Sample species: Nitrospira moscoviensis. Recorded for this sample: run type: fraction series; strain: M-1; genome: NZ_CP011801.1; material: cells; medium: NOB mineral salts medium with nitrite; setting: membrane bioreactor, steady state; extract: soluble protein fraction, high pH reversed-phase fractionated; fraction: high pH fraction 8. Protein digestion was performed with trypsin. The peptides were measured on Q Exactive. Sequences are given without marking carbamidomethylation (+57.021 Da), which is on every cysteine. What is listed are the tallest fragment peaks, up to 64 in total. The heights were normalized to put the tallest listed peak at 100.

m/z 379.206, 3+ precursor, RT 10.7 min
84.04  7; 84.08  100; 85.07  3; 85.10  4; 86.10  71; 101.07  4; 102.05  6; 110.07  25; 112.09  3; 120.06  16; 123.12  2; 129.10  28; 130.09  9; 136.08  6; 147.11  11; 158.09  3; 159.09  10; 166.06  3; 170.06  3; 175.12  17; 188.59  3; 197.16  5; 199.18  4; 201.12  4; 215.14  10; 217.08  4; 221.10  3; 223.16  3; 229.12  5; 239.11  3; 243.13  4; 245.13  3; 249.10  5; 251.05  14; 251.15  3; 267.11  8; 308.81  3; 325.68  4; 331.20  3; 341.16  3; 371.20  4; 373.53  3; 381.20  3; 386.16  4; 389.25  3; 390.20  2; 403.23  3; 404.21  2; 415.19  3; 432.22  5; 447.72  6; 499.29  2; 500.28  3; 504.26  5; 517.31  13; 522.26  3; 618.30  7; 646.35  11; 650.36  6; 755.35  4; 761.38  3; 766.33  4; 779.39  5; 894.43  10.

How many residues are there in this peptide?
The peptide is 9 residues long.

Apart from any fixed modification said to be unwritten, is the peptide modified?
Modifications to report: none.

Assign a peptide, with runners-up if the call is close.
KLDEYRPSK, probability 99%

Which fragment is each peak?
ion	m/z
E-H2O immonium	84.04
K-NH3 immonium	84.08
L/I immonium	86.10
E immonium	102.05
R-NH3 immonium	112.09
y1-H2O	129.10
y1-NH3	130.09
Y immonium	136.08
y1	147.11
y5++	325.68
y3	331.20
p-NH3+++	373.53
y6-H2O++	381.20
y6++	390.20
y7++	447.72
y8++	504.26
y5	650.36
y6-H2O	761.38
y6	779.39
y7	894.43